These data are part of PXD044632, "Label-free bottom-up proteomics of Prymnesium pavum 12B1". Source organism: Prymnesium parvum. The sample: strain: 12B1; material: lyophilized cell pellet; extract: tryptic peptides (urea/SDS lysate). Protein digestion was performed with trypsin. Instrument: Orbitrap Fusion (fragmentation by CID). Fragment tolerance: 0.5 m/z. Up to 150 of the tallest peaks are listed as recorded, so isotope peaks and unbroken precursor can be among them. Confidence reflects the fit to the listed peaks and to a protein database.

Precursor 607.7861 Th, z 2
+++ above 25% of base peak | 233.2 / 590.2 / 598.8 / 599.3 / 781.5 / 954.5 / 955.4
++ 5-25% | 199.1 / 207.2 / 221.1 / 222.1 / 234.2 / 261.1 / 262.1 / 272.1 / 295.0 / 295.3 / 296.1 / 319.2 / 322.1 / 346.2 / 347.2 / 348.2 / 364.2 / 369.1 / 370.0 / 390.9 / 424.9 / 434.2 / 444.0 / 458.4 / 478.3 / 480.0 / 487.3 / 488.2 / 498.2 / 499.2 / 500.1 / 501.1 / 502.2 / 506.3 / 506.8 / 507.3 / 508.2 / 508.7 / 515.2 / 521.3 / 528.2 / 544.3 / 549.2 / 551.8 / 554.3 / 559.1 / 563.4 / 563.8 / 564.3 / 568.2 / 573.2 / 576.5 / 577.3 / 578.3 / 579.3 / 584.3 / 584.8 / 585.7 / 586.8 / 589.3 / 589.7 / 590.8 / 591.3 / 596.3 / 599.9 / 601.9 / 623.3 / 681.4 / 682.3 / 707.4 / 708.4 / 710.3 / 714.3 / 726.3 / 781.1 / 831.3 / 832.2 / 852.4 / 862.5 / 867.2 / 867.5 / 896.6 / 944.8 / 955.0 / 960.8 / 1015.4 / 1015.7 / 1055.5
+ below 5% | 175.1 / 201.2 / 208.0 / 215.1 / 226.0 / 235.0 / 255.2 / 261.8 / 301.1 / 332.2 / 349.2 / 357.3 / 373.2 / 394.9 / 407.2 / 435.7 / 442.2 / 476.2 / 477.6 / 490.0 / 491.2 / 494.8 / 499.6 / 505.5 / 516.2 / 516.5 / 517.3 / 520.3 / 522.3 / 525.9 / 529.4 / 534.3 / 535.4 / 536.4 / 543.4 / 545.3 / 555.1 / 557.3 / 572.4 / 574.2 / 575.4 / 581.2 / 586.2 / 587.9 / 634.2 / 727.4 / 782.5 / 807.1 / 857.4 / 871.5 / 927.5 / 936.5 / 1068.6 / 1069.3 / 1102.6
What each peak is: 319.2 [y3] | 521.3 [y5] | 707.4 [y7] | 867.5 [y8] | 954.5 [y9] | 261.1 [b2] | 508.2 [b4] | 781.5 [b7] | 1068.6 [b10] | 936.5 [y9-H2O] | 589.3 [b5-H2O] | 233.2 [a2] | 598.8 [prec-H2O++] | 522.3 [y5 M+1] | 782.5 [b7 M+1]
Match: LFSC(cam)VSSDTAK
Chance of being right: 99%
Mods: carbamidomethylation on C4
Chemical formula: C51H83N13O19S
Mass error: -6.0 ppm
Backbone bonds with an ion: 7 of 10
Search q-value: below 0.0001
Source protein: Uncharacterized protein (AB1Y20_012328, A0AB34IQX3)
Species: Prymnesium parvum